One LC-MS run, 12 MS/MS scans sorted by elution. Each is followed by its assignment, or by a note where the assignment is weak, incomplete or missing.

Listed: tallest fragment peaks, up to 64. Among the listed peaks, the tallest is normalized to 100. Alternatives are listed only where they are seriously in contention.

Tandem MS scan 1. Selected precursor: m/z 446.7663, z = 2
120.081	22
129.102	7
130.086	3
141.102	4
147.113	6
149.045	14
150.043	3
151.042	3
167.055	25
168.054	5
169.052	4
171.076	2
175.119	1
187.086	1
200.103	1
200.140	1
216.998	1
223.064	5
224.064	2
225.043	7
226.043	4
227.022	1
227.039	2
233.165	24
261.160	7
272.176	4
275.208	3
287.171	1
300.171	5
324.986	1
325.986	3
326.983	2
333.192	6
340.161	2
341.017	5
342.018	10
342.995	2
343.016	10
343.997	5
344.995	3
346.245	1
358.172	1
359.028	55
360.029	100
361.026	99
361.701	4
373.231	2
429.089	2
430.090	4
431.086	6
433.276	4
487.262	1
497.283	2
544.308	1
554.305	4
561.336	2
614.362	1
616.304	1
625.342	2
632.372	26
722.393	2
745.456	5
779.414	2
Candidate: FLAQSAKK
Confidence: high, 98%
Runners-up: none found
Formula: C41H69N11O11 | Explained intensity: 21% | Protein: Small ribosomal subunit protein uS5 (rps2, Q9C1U8) | Location: 253-260 | Species: Phaffia rhodozyma
Peak annotations:
m/z 632.372: y_6
m/z 233.165: a_2
m/z 120.081: imm(F)
m/z 261.160: b_2
m/z 129.102: y_1-H2O
m/z 147.113: y_1
m/z 745.456: y_7
m/z 433.276: y_4
m/z 130.086: y_1-NH3
m/z 275.208: y_2
m/z 561.336: y_5
m/z 373.231: y_7 2+
m/z 544.308: y_5-NH3
m/z 614.362: y_6-H2O
m/z 346.245: y_3

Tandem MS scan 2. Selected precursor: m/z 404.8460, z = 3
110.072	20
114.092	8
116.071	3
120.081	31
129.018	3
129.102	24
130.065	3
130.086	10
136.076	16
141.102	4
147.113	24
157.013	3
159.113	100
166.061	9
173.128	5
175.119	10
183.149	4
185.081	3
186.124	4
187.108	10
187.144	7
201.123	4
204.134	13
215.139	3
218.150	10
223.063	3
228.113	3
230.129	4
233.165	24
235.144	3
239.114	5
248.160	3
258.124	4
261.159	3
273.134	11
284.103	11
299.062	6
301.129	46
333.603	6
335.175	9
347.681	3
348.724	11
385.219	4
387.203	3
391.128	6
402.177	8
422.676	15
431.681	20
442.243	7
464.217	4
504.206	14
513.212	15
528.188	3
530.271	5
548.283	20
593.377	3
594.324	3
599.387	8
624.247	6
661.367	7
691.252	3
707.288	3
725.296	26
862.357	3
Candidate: SVYHTC(+57.02)EMGK with an M+1 precursor
Confidence: high, 99%
Runners-up: none found
Formula: C50H78N14O17S2 | Explained intensity: 62% | Protein: tRNA cytosine-5-methylases and related enzymes of the NOL1/NOP2/sun superfamily (A0A0F7SHP0) | Location: 608-617 | Species: Phaffia rhodozyma
Peak annotations:
m/z 159.113: a_2
m/z 301.129: internal YH
m/z 725.296: y_6
m/z 129.102: y_1-H2O
m/z 147.113: y_1
m/z 110.072: imm(H)
m/z 431.681: y_7 2+
m/z 136.076: imm(Y)
m/z 422.676: y_7-H2O 2+
m/z 513.212: y_8 2+
m/z 504.206: y_8-H2O 2+
m/z 204.134: y_2
m/z 273.134: internal YH-CO
m/z 187.108: b_2
m/z 130.086: y_1-NH3
m/z 335.175: y_3
m/z 402.177: internal YHT
m/z 391.128: internal TC(+57.02)E
m/z 624.247: y_5
m/z 239.114: internal HT
m/z 186.124: y_2-H2O
m/z 464.217: y_4
m/z 862.357: y_7
m/z 707.288: y_6-H2O
m/z 528.188: internal HTC(+57.02)E

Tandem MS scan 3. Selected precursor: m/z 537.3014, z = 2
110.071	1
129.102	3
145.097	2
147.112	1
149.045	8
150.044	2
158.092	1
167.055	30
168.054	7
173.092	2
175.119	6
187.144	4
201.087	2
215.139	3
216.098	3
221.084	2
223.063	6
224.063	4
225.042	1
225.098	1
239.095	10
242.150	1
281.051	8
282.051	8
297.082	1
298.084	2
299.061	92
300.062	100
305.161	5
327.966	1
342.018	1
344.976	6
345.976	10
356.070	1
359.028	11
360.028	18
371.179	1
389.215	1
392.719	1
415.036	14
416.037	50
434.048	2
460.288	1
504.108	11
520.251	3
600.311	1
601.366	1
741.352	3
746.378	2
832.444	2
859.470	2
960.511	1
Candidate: no peptide assigned

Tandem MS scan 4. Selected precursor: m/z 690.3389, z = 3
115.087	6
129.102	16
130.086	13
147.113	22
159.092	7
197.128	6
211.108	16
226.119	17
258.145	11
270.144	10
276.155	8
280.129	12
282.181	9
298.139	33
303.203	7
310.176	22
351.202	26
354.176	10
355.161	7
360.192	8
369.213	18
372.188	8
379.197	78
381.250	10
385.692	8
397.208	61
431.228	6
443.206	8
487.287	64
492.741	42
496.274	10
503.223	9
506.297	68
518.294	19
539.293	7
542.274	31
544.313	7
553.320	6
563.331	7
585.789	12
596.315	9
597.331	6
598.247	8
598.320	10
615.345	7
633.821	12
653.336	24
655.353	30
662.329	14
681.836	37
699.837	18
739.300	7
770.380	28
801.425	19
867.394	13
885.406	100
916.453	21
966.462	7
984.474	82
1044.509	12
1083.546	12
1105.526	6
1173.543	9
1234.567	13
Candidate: EK(+114.04)GK(+114.04)PQEQDWQPSGVK
Confidence: fairly high, 90%
Runners-up: none found
Formula: C88H137N27O31 | Explained intensity: 23% | Protein: Inorganic phosphate transporter (A0A0F7SEH5) | Location: 54-69 | Species: Phaffia rhodozyma
Peak annotations:
m/z 487.287: y_5
m/z 653.336: b_4-H2O
m/z 147.113: y_1
m/z 916.453: y_8
m/z 801.425: y_7
m/z 699.837: y_12 2+
m/z 129.102: y_1-H2O
m/z 130.086: y_1-NH3
m/z 1044.509: y_9
m/z 598.320: y_6-NH3
m/z 354.176: b_2-H2O
m/z 1173.543: y_10
m/z 372.188: b_2
m/z 598.247: internal PQEQD
m/z 615.345: y_6
m/z 355.161: b_2-NH3
m/z 159.092: imm(W)
m/z 303.203: y_3
m/z 597.331: y_6-H2O

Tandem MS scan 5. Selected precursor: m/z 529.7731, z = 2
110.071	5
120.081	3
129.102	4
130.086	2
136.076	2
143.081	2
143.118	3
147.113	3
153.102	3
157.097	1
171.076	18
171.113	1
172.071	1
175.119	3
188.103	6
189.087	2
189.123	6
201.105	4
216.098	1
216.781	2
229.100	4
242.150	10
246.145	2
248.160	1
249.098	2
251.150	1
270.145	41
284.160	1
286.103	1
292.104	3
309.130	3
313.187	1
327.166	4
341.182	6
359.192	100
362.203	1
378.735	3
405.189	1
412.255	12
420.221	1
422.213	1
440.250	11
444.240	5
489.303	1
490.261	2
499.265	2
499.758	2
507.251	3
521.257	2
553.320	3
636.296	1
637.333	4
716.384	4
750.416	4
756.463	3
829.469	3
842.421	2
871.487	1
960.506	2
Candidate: (+43.01)-QHLFQNTK
Confidence: low, 40%
Runners-up: none found
Peak annotations:
m/z 110.071: imm(H)
m/z 444.240: y_7 2+
m/z 637.333: y_5
m/z 129.102: y_1-H2O
m/z 750.416: y_6
m/z 309.130: b_2
m/z 120.081: imm(F)
m/z 147.113: y_1
m/z 292.104: b_2-NH3
m/z 521.257: p-NH3 2+
m/z 490.261: y_4
m/z 130.086: y_1-NH3
m/z 362.203: y_3
m/z 405.189: b_3-NH3
m/z 172.071: b_1
m/z 248.160: y_2
m/z 422.213: b_3

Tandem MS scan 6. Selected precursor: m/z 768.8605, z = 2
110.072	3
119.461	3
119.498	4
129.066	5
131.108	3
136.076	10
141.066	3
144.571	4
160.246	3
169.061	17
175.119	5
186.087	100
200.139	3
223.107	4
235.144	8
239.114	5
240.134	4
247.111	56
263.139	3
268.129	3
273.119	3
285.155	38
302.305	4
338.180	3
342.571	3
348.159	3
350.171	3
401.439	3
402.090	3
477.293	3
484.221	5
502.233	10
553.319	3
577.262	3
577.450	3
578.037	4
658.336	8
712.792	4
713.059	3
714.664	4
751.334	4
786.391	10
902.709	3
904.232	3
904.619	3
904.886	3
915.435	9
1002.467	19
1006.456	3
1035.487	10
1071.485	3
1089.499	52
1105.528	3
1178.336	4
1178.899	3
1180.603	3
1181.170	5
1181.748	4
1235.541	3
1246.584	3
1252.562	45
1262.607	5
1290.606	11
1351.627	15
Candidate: GQVYSSEQRPGTPM
Confidence: high, 99%
Runners-up: none found
Formula: C64H101N19O23S | Explained intensity: 76% | Protein: Elongation factor 2 (A0A0F7SHF5) | Location: 744-757 | Species: Phaffia rhodozyma
Peak annotations:
m/z 186.087: b_2
m/z 247.111: y_2
m/z 1089.499: y_10
m/z 1252.562: y_11
m/z 285.155: b_3
m/z 1002.467: y_9
m/z 169.061: b_2-NH3
m/z 1351.627: y_12
m/z 1290.606: b_12
m/z 136.076: imm(Y)
m/z 502.233: y_5
m/z 786.391: y_7
m/z 1035.487: b_9
m/z 915.435: y_8
m/z 658.336: y_6
m/z 235.144: internal VY-CO
m/z 1262.607: a_12
m/z 484.221: y_5-H2O
m/z 348.159: y_3
m/z 350.171: internal VYS
m/z 263.139: internal VY
m/z 1071.485: y_10-H2O
m/z 1235.541: y_11-NH3
m/z 268.129: b_3-NH3

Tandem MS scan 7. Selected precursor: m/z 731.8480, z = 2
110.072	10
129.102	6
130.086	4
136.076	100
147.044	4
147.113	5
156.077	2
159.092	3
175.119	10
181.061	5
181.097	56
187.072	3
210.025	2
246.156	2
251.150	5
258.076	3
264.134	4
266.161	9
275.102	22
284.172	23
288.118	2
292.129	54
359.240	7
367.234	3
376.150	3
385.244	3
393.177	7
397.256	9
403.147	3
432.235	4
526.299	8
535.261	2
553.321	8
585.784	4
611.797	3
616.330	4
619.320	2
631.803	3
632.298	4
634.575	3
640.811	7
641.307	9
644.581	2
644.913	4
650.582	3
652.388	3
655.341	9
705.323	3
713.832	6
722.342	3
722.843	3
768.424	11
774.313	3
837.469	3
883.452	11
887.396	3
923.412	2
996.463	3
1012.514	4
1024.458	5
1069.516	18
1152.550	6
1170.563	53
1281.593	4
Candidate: YQTGEDLEELHK with an M+1 precursor
Confidence: high, 99%
Runners-up: none found
Formula: C63H96N16O24 | Explained intensity: 70% | Protein: Elongation factor 3 (A0A0F7SH72) | Location: 766-777 | Species: Phaffia rhodozyma
Peak annotations:
m/z 136.076: imm(Y)
m/z 292.129: b_2
m/z 1170.563: y_10
m/z 284.172: y_2
m/z 275.102: b_2-NH3
m/z 1069.516: y_9
m/z 883.452: y_7
m/z 768.424: y_6
m/z 110.072: imm(H)
m/z 266.161: y_2-H2O
m/z 397.256: y_3
m/z 655.341: y_5
m/z 641.307: y_11-NH3 2+
m/z 526.299: y_4
m/z 393.177: b_3
m/z 640.811: y_11-H2O 2+
m/z 1152.550: y_10-H2O
m/z 129.102: y_1-H2O
m/z 147.113: y_1
m/z 251.150: internal LH
m/z 264.134: a_2
m/z 130.086: y_1-NH3
m/z 1281.593: y_11-NH3
m/z 585.784: y_10 2+
m/z 376.150: b_3-NH3
m/z 403.147: internal TGED
m/z 722.843: p-H2O 2+ isotope
m/z 722.342: p-H2O 2+
m/z 187.072: internal GE
m/z 288.118: internal TGE
m/z 535.261: y_9 2+

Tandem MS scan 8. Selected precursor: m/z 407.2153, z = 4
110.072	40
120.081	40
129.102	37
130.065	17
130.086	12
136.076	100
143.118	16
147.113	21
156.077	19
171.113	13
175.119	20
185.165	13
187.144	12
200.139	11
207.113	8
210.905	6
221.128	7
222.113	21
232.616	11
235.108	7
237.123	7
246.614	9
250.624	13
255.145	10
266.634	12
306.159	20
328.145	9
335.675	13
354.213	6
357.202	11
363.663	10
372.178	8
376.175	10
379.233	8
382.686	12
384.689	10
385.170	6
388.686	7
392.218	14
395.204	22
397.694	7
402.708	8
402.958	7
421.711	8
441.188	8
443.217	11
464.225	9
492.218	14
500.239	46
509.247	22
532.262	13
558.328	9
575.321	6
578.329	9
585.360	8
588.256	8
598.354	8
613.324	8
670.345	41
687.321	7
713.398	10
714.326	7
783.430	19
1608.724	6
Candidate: KQDHYAVLGLGHMR with an M+1 precursor
Confidence: high, 99%
Runners-up: none found
Formula: C71H113N23O19S | Explained intensity: 57% | Protein: Zuotin and related molecular chaperones (DnaJ superfamily), contains DNA-binding domains (A0A0F7SL72) | Location: 105-118 | Species: Phaffia rhodozyma
Peak annotations:
m/z 136.076: imm(Y)
m/z 500.239: y_4
m/z 670.345: y_6
m/z 120.081: b_2-H2O 2+
m/z 110.072: imm(H)
m/z 509.247: b_4
m/z 222.113: y_3 2+
m/z 175.119: y_1
m/z 306.159: y_2
m/z 783.430: y_7
m/z 143.118: internal AV-CO
m/z 392.218: y_7 2+
m/z 492.218: b_4-NH3
m/z 335.675: y_6 2+
m/z 171.113: internal AV
m/z 250.624: y_4 2+
m/z 443.217: y_3
m/z 363.663: b_6-NH3 2+
m/z 246.614: b_4-NH3 2+
m/z 328.145: b_5-NH3 2+
m/z 372.178: b_6 2+
m/z 613.324: y_5
m/z 421.711: b_7 2+
m/z 207.113: internal YA-CO
m/z 402.708: p-NH3 4+
m/z 402.958: p-NH3 4+ isotope
m/z 235.108: internal YA

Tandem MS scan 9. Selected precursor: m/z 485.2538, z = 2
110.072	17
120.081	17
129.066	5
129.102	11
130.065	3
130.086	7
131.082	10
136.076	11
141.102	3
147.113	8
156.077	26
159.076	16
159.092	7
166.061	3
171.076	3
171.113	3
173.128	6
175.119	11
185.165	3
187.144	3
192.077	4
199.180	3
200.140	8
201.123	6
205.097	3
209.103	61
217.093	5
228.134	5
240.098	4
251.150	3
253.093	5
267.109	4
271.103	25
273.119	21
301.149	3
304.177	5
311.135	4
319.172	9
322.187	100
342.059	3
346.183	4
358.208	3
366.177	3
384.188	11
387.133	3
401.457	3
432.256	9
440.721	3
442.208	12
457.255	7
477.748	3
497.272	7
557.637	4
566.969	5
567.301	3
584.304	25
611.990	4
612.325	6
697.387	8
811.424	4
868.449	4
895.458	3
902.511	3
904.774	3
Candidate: TGNLSIIDH
Confidence: high, 99%
Runners-up: none found
Formula: C41H68N12O15 | Explained intensity: 31% | Protein: UTP--glucose-1-phosphate uridylyltransferase (A0A0F7SP94) | Location: 496-504 | Species: Phaffia rhodozyma
Peak annotations:
m/z 156.077: y_1
m/z 271.103: y_2
m/z 584.304: y_5
m/z 273.119: b_3
m/z 110.072: imm(H)
m/z 159.076: b_2
m/z 384.188: y_3
m/z 131.082: a_2
m/z 697.387: y_6
m/z 497.272: y_4
m/z 253.093: y_2-H2O
m/z 868.449: y_8
m/z 811.424: y_7
m/z 366.177: y_3-H2O

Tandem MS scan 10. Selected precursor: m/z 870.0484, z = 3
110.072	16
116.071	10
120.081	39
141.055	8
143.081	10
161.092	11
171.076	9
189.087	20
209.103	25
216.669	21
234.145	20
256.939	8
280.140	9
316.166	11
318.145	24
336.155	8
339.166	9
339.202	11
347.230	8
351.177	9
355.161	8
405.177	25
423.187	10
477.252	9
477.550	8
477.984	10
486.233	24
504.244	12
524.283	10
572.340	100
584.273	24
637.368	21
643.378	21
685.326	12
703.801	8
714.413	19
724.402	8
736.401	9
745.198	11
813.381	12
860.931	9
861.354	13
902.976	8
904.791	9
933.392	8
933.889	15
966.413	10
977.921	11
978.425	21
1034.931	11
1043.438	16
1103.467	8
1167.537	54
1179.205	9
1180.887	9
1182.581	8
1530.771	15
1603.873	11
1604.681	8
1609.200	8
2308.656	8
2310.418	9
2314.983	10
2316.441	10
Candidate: STFSVMAQQDESEPEQGAAQHDSK with an M+1 precursor
Confidence: fairly high, 90%
Runners-up: none found
Formula: C106H163N31O44S | Explained intensity: 45% | Protein: Predicted translation factor, contains W2 domain (A0A0F7SMU5) | Location: 106-129 | Species: Phaffia rhodozyma
Peak annotations:
m/z 1167.537: y_11
m/z 120.081: imm(F)
m/z 405.177: b_4-H2O
m/z 318.145: b_3-H2O
m/z 486.233: y_4
m/z 584.273: y_11 2+
m/z 978.425: y_18 2+ isotope
m/z 189.087: b_2
m/z 234.145: y_2
m/z 110.072: imm(H)
m/z 1043.438: y_19 2+
m/z 933.889: y_17-NH3 2+
m/z 685.326: y_6
m/z 813.381: y_8
m/z 504.244: b_5-H2O
m/z 977.921: y_18 2+
m/z 161.092: a_2
m/z 1034.931: y_19-NH3 2+
m/z 143.081: internal AA
m/z 423.187: b_4
m/z 171.076: b_2-H2O
m/z 336.155: b_3
m/z 933.392: y_17-H2O 2+
m/z 355.161: internal PEQ

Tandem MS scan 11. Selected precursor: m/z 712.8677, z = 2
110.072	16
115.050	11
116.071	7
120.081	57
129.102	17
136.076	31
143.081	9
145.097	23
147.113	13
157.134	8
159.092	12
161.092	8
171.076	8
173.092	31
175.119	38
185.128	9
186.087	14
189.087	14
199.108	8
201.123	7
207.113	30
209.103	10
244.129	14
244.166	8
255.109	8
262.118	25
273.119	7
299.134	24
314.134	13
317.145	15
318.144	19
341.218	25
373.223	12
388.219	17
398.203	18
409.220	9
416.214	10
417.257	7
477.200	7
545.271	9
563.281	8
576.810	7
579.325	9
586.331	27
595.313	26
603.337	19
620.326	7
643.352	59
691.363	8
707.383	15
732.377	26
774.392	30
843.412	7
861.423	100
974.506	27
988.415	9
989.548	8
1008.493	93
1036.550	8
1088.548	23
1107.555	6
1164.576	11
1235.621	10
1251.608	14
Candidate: not identified

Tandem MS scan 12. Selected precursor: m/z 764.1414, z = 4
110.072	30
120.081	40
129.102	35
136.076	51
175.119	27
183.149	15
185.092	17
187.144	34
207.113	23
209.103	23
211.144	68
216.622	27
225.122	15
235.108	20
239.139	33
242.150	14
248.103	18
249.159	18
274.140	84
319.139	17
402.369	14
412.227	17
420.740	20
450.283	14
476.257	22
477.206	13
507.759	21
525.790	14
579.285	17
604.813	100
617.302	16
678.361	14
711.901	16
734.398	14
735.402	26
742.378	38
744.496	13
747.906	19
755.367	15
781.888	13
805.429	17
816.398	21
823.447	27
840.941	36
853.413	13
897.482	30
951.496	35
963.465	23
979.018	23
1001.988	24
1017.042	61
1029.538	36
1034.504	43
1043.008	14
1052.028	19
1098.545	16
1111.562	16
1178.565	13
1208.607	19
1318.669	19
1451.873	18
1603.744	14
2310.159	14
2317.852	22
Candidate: KAHLMEIQVNGGNVADK(+114.04)VAFAQGHFEK with an M+1 precursor
Confidence: fairly high, 90%
Runners-up: none found
Formula: C134H210N40O40S | Explained intensity: 22% | Protein: 60s ribosomal protein l3 (A0A0F7SSD0) | Location: 176-202 | Species: Phaffia rhodozyma
Peak annotations:
m/z 1034.504: y_9
m/z 120.081: imm(F)
m/z 129.102: y_1-H2O
m/z 110.072: imm(H)
m/z 823.447: b_7
m/z 1001.988: y_18 2+
m/z 963.465: y_8
m/z 476.257: b_8 2+
m/z 816.398: y_7
m/z 805.429: b_7-H2O
m/z 412.227: b_7 2+
m/z 617.302: y_5
m/z 1043.008: y_19-NH3 2+
m/z 525.790: b_9 2+
m/z 450.283: b_4

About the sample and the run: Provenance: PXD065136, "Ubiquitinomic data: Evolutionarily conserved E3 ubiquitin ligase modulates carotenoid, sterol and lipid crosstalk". The sample was sourced from Phaffia rhodozyma. The study asks how the E3 ubiquitin ligase PTR1 regulates carotenoid, sterol and lipid metabolism in the astaxanthin-producing yeast Xanthophyllomyces dendrorhous. Ubiquitinated peptides from wild-type strain CBS 6938 cells were compared with those from a PTR1-disrupted mutant. Experimental condition: strain: CBS 6938; genotype: wild type; material: cells; time: 12 h culture; extract: K-ε-GG ubiquitin remnant peptide enrichment. Digested with trypsin. Fragmentation was carried out by HCD, with Q Exactive HF-X as the instrument.